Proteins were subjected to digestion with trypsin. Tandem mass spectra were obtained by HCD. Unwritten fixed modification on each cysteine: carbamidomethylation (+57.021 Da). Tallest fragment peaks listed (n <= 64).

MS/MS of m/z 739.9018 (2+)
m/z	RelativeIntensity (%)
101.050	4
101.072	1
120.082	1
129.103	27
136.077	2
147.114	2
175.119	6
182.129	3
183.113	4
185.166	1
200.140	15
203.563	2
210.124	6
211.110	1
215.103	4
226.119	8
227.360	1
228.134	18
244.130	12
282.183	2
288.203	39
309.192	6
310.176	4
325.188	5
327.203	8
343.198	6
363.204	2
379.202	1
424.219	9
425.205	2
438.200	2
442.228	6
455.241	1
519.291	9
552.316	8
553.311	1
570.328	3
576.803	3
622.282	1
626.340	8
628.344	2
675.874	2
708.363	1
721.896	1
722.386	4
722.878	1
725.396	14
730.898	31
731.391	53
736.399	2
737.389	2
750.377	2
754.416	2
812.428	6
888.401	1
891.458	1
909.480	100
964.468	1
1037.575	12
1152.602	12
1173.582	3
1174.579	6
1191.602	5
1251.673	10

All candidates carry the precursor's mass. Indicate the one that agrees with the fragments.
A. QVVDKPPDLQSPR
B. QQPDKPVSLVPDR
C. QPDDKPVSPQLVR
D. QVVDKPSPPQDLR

Answer D: QVVDKPSPPQDLR.

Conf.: 99%
Fragment annotation:
101.072 → a1
175.119 → y1
200.140 → a2
210.124 → b2-H2O
211.110 → b2-NH3
215.103 → internal VD
226.119 → internal PQ
228.134 → b2
244.130 → internal DK
288.203 → y2
309.192 → b3-H2O
310.176 → b3-NH3
325.188 → b6-H2O²⁺
327.203 → b3
343.198 → internal VDK
363.204 → y6²⁺
424.219 → b4-H2O
425.205 → b4-NH3
438.200 → internal PPQD
442.228 → b4
455.241 → y8²⁺
519.291 → y9²⁺
552.316 → b5-H2O
570.328 → b5
576.803 → y10²⁺
622.282 → internal PSPPQD
626.340 → y11²⁺
628.344 → y5
675.874 → y12²⁺
708.363 → y6-NH3
725.396 → y6
730.898 → prec-H2O²⁺
731.391 → prec-NH3²⁺
736.399 → b7-H2O
737.389 → b7-NH3
754.416 → b7
812.428 → y7
909.480 → y8
1037.575 → y9
1152.602 → y10
1173.582 → b11-H2O
1174.579 → b11-NH3
1191.602 → b11
1251.673 → y11